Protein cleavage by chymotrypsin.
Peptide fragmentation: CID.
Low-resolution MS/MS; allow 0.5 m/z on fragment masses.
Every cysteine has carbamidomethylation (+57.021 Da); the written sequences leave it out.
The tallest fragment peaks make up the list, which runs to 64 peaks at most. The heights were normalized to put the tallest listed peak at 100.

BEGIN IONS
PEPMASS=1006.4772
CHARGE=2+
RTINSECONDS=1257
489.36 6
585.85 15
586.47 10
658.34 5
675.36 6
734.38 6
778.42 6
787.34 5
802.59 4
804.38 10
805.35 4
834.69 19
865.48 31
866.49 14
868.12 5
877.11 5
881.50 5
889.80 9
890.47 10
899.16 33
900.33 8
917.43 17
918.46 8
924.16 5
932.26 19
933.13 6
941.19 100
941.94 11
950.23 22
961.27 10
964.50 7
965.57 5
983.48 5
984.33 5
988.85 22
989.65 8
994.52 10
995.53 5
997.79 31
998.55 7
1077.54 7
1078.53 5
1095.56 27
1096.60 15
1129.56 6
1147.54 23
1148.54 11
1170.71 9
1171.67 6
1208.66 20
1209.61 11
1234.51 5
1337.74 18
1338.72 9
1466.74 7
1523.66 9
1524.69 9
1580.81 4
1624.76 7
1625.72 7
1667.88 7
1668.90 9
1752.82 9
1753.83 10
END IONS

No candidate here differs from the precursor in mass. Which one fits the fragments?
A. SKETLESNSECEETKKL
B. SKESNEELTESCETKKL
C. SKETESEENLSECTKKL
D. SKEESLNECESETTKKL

Candidate B: SKESNEELTESCETKKL.

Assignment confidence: 99%
Peak annotations: {"941.19": "b16++", "899.16": "y15++", "997.79": "p-H2O++", "865.48": "y7", "1095.56": "y9", "1147.54": "b10", "1208.66": "y10", "834.69": "y14++", "1337.74": "y11", "917.43": "b8", "1096.60": "y9 M+1", "866.49": "y7 M+1", "1148.54": "b10 M+1", "1209.61": "y10 M+1", "994.52": "y8", "804.38": "b7", "1753.83": "b15 M+1", "1752.82": "b15", "1523.66": "b13", "1338.72": "y11 M+1", "1524.69": "b13 M+1", "1668.90": "y14 M+1", "918.46": "b8 M+1", "1667.88": "y14", "1077.54": "y9-H2O", "1466.74": "y12", "1625.72": "b14 M+1", "1624.76": "b14", "778.42": "y6", "489.36": "y4", "1129.56": "b10-H2O", "675.36": "b6", "787.34": "b7-NH3", "995.53": "y8 M+1", "1234.51": "b11", "658.34": "b6-NH3", "805.35": "b7 M+1", "1580.81": "y13"}